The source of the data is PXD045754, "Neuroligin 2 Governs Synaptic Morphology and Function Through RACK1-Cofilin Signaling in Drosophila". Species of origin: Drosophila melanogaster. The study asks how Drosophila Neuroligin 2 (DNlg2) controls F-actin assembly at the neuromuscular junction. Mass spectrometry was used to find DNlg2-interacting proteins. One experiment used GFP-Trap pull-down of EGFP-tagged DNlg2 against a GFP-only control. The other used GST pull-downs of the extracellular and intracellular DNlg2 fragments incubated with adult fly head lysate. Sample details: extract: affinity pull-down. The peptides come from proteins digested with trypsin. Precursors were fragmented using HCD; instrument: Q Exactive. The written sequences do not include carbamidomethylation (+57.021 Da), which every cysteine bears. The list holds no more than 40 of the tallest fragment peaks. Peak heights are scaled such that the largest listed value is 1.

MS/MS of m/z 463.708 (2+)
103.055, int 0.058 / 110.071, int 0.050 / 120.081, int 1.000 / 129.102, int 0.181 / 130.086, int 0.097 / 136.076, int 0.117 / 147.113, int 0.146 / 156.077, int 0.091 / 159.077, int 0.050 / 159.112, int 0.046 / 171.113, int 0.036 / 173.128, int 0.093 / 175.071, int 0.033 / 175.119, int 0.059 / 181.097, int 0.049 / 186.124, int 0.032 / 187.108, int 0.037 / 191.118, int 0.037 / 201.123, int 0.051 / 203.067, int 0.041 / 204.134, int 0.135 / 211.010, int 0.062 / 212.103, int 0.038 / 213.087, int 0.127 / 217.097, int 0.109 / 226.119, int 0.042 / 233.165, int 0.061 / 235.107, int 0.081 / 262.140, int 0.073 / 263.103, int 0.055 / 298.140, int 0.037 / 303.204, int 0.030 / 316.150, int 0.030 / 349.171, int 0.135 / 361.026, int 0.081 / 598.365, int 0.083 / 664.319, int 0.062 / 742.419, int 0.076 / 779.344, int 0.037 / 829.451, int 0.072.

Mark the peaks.
147.113 = y1, 262.140 = y2, 349.171 = y3, 664.319 = y6, 779.344 = y7, 263.103 = b2, 129.102 = y1-H2O, 130.086 = y1-NH3, 235.107 = a2, 173.128 = SI-CO internal, 175.071 = DS-CO internal, 201.123 = SI internal, 203.067 = DS internal, 298.140 = DSI-H2O internal, 316.150 = DSI internal, 120.081 = immonium F

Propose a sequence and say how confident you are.
FDSIDSDK 0.99

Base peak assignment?
The signal at m/z 120.081 is annotated immonium F: the immonium ion of phenylalanine.

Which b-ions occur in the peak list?
b2.

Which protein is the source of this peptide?
Calcium-transporting ATPase (PMCA, Q59DP9), residues 1084 to 1091.